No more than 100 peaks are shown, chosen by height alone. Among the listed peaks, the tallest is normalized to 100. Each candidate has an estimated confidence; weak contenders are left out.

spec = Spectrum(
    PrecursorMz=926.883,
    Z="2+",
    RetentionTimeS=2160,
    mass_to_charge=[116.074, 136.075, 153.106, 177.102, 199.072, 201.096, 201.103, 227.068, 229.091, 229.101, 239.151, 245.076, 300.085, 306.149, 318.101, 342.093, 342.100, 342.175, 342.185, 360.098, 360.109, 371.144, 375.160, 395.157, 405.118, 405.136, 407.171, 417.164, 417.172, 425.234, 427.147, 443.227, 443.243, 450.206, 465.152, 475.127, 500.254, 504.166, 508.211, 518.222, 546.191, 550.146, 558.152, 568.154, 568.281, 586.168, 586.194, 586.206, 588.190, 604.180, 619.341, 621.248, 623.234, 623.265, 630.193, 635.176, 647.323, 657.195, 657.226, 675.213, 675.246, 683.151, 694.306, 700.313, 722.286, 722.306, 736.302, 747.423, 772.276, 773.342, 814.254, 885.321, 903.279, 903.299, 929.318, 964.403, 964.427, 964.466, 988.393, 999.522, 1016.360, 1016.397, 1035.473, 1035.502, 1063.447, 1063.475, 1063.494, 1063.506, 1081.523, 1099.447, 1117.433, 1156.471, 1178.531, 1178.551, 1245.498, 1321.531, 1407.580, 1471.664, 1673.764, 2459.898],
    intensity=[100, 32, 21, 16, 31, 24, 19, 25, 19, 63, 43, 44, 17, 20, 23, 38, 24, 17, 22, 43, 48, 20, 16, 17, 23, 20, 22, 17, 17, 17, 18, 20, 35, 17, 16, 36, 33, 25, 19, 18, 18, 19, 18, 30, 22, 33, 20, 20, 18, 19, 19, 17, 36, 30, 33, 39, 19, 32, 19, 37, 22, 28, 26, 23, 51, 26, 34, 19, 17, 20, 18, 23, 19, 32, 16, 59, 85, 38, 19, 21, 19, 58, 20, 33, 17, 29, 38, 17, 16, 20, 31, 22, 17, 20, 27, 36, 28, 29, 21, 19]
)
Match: EDDEDAPMITGFSDDVP (confidence 99%)
Explained intensity: 33%
Backbone bonds with an ion: 10 of 16
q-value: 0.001
Organism: Homo sapiens
Order not fixed by the main ion series: E1-D2, E4-D5, G11-F12, S13-V16
Ion assignments:
  116.074 y1
  736.302 y7
  1081.523 y10
  1178.531 y11
  245.076 b2
  360.109 b3
  604.180 b5
  675.213 b6
  772.276 b7
  903.299 b8
  1016.397 b9
  1117.433 b10
  1321.531 b12
  1063.475 y10-H2O
  227.068 b2-H2O
  342.093 b3-H2O
  586.168 b5-H2O
  657.195 b6-H2O
  885.321 b8-H2O
  1099.447 b10-H2O
  1156.471 b11-H2O
  988.393 a9
  306.149 int. TGF
  342.185 int. PMI
  417.164 int. SDDV
  443.227 int. PMIT
  475.127 int. DDED
  500.254 int. PMITG
  647.323 int. PMITGF

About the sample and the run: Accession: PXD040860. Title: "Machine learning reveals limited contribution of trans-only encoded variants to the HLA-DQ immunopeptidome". Taxon: Homo sapiens. Sample details: run type: fraction series; strain: IHW09075; material: HLA-homozygous B lymphoblastoid cells; medium: RPMI with 15% fetal bovine serum and sodium pyruvate; extract: HLA-DQ-bound peptides (SPVL3 antibody affinity eluate); fraction: RP-HPLC fraction 23. The analysis was done without digesting the sample with a protease. Measured on TripleTOF 5600.